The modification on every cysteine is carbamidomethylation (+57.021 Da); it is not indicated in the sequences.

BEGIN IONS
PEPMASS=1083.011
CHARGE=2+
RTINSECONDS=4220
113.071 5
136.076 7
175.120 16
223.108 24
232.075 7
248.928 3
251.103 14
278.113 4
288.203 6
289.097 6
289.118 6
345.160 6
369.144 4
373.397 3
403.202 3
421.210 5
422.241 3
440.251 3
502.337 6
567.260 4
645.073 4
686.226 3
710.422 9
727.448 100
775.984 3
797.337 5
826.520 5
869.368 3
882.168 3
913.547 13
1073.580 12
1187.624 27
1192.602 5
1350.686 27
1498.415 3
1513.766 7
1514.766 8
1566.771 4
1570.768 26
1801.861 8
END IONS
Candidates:
* (+43.01)-SYIGMGYYNCSVPQTILR (firm)
Modifications: carbamylation on the N-terminus
Matched intensity: 65%
Species: Homo sapiens
Precursor neutral mass: 2164.007 Da
Order not fixed by the main ion series: S1-M5, G6-Y7, P13-Q14, T15-I16
Identified fragments:
727.448: y6
1187.624: y10
1350.686: y11
1570.768: y13
175.120: y1
913.547: y8
1073.580: y9
710.422: y6-NH3
136.076: imm. Y
288.203: y2
502.337: y4
826.520: y7
797.337: b7-H2O
278.113: YN internal
440.251: PQTI internal

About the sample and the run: Source species: Homo sapiens. Digestion of the proteins employed trypsin. Peptides were fragmented with HCD.